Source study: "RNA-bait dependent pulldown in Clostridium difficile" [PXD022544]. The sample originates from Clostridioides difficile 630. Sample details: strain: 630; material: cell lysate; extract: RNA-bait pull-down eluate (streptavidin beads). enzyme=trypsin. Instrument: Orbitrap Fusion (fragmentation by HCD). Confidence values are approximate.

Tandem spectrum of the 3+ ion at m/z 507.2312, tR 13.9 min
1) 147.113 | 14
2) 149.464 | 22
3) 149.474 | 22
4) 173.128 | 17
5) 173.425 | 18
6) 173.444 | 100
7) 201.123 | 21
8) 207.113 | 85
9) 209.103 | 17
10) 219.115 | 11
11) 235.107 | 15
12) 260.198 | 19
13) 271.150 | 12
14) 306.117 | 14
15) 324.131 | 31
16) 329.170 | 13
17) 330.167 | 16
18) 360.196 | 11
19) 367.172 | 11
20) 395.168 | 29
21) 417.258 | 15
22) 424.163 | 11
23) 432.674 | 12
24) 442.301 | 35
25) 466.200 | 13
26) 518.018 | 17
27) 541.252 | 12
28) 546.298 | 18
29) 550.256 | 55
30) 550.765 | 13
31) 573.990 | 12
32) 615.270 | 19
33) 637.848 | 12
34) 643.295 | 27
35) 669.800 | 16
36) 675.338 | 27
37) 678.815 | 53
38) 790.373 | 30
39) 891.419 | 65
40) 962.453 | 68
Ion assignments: 147.113 -> y1 +K, 417.258 -> y3 +NR, 546.298 -> y4 +E, 675.338 -> y5 +E, 790.373 -> y6 +D, 891.419 -> y7 +T, 962.453 -> y8 +A, 550.256 -> y9^2+ +H, 643.295 -> y11^2+ +GE, 678.815 -> y12^2+ +A, 235.107 -> b2 +YA, 329.170 -> y5-H2O^2+, 541.252 -> y9-H2O^2+, 669.800 -> y12-H2O^2+, 207.113 -> a2, 209.103 -> internal HA, 271.150 -> internal NR, 306.117 -> internal GEH-H2O, 324.131 -> internal GEH, 395.168 -> internal AGEH
Best hit: YAGEHATDEENRK [99%]
Modified residues: none
Monoisotopic mass: 1518.6699 Da
Backbone bonds with an ion: 10 of 12
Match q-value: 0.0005
Neutral mass: 1518.672 Da